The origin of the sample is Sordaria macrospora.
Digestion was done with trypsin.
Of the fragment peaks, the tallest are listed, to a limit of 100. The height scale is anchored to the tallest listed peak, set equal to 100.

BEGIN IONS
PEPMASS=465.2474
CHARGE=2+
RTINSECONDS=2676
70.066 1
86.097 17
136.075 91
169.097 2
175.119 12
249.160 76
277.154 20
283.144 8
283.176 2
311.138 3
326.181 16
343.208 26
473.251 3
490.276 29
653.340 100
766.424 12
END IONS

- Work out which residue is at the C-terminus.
  R (arginine).

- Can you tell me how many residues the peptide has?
  Peptide length = 7 residues.

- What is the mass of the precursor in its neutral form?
  928.480 Da [(m/z − 1.00728) × 2].

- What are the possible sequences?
  YLYFPAR
Confidence in the match: secure, 99%
Next best: nothing close

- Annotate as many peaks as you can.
  653.340: y5, 136.075: imm(Y), 249.160: a2, 490.276: y4, 343.208: y3, 277.154: b2, 86.097: imm(L/I), 326.181: y3-NH3, 175.119: y1, 766.424: y6, 283.144: internal YF-CO, 473.251: y4-NH3, 311.138: internal YF, 169.097: internal PA, 70.066: imm(P)

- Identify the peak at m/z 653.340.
  You are looking at y5 at m/z 653.340, which corresponds to the last 5 residues (YFPAR), charge 1+.

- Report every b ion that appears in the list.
  b2.

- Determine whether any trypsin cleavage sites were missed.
  Missed cleavages: none.